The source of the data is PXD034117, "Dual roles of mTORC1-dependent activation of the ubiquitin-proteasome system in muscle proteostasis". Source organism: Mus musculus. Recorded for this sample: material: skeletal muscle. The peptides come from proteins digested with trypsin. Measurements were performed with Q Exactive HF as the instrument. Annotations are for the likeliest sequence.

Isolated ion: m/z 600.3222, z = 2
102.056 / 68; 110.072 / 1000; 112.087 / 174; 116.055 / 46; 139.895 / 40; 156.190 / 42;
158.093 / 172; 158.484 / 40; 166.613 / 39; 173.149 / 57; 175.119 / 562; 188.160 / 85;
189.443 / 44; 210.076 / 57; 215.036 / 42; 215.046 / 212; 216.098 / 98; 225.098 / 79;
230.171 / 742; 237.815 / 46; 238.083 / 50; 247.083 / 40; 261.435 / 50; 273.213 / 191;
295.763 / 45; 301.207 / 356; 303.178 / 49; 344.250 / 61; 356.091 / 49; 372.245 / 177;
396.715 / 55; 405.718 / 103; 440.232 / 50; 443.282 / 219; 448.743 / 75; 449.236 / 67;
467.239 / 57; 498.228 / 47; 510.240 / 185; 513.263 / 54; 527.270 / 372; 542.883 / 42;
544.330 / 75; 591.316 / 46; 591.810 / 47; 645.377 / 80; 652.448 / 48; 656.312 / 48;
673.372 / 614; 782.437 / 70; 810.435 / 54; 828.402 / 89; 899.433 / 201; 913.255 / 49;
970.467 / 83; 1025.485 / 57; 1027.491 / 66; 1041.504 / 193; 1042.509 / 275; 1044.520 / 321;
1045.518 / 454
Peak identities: 102.056 E immonium; 110.072 H immonium; 112.087 R-NH3 immonium; 158.093 y1-NH3; 175.119 y1; 216.098 SQ internal; 225.098 HS internal; 230.171 tag ion; 273.213 a1; 301.207 b1; 303.178 y2; 344.250 a2; 372.245 b2; 396.715 b6-H2O^2; 405.718 b6^2; 440.232 b7-H2O^2; 443.282 b3; 449.236 b7^2; 510.240 y4-NH3; 513.263 b8^2; 527.270 y4; 544.330 b4; 591.316 precursor-H2O^2; 591.810 precursor-NH3^2; 645.377 a5; 656.312 y5; 673.372 b5; 782.437 a6; 810.435 b6; 828.402 y7; 899.433 y8
Best match: [TMT6plex]-AAATEHSQR (99%)
Mods: a TMT 6/10/11-plex tag on the N-terminus
Molecular formula: C46[13C]4H83N16[15N]O17
Mass error: +3.4 ppm
Share of listed intensity explained: 69%
Cleavages seen: 8 of 8
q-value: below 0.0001
Protein: 26S proteasome non-ATPase regulatory subunit 3 (Psmd3, P14685)
Location: 53-61